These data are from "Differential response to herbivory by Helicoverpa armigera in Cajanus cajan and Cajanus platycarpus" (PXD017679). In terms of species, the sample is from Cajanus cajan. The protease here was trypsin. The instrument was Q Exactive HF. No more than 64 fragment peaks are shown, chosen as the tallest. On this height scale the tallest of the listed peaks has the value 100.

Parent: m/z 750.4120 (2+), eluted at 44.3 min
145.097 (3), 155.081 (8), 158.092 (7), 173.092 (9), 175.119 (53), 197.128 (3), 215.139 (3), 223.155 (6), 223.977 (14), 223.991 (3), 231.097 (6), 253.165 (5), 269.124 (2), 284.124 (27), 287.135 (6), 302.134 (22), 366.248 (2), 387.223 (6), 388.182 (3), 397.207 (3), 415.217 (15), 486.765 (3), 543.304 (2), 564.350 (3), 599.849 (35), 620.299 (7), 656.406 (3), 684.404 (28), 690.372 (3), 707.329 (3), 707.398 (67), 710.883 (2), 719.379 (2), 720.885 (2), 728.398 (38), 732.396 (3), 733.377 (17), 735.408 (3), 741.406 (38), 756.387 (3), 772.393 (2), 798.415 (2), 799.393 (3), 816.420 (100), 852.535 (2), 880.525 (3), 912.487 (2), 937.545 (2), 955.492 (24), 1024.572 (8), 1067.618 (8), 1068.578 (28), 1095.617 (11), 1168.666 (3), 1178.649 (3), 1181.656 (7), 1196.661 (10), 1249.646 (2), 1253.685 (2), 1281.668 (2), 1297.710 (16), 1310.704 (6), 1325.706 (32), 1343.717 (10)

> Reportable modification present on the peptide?
No reportable modification.

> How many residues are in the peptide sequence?
Number of residues: 14.

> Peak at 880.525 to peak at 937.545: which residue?
Between the peaks lies a gap of 57.020, matching glycine (G), for which the residue mass is 57.021.

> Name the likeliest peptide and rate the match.
ATEILRPVGSATER (99%)

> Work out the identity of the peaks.
a2	145.097
b2-H2O	155.081
y1-NH3	158.092
b2	173.092
y1	175.119
int PV	197.128
int TE	231.097
b3-H2O	284.124
y2-NH3	287.135
b3	302.134
a4	387.223
y3-NH3	388.182
b4-H2O	397.207
b4	415.217
y9++	486.765
y10++	543.304
y11++	599.849
y6	620.299
a6	656.406
b6	684.404
parent-H2O++	741.406
y8-H2O	798.415
y8-NH3	799.393
y8	816.420
a8	852.535
b8	880.525
b9	937.545
y9-NH3	955.492
b10	1024.572
a11	1067.618
y10-NH3	1068.578
b11	1095.617
a12	1168.666
b12-H2O	1178.649
y11-NH3	1181.656
b12	1196.661
a13	1297.710
y12-NH3	1310.704
b13	1325.706

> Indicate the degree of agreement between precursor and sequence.
The error is -0.6 ppm relative to the theoretical m/z of 750.4125.

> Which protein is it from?
Rhodanese domain-containing protein (KK1_003271, A0A151SQJ9), residues 289 to 302.

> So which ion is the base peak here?
The peak at m/z 816.420 is y8: the last 8 residues (PVGSATER), charge 1+.

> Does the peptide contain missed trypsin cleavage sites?
Missed sites: 0.